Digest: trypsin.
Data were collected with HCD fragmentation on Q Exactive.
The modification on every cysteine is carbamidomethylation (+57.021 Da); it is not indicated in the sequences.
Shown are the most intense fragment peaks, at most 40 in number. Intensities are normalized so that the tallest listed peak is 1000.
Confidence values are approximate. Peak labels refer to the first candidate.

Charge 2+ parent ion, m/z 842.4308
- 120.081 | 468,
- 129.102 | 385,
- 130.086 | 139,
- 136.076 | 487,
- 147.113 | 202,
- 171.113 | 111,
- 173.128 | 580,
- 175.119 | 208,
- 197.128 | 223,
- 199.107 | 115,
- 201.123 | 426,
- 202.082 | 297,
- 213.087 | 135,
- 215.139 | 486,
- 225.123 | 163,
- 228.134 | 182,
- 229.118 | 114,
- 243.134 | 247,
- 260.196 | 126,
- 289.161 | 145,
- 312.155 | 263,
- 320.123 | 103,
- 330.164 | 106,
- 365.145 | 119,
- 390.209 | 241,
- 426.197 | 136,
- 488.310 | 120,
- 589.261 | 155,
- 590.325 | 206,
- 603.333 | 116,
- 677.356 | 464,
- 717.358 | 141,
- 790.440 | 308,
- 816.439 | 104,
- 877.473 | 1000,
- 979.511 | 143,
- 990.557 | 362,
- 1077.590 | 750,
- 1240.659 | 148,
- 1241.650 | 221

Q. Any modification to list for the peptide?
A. None to report.

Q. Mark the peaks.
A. 877.473: y9+, 1077.590: y11+, 173.128: int(LS-CO), 136.076: imm Y, 215.139: a2+, 677.356: y7+, 201.123: int(LS), 990.557: y10+, 790.440: y8+, 202.082: int(SN), 312.155: b3-H2O+, 243.134: b2+, 390.209: y4+, 175.119: y1+, 590.325: y6+, 225.123: b2-H2O+, 589.261: b5-H2O+, 1240.659: y12+, 289.161: y3+, 426.197: b4-H2O+, 365.145: int(SNY), 330.164: b3+

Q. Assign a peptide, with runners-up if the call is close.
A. ELSNYSISLSSLTGGR (very strong)

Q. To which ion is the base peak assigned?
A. m/z 877.473 corresponds to y9+, i.e. the last 9 residues (SLSSLTGGR), charge 1+.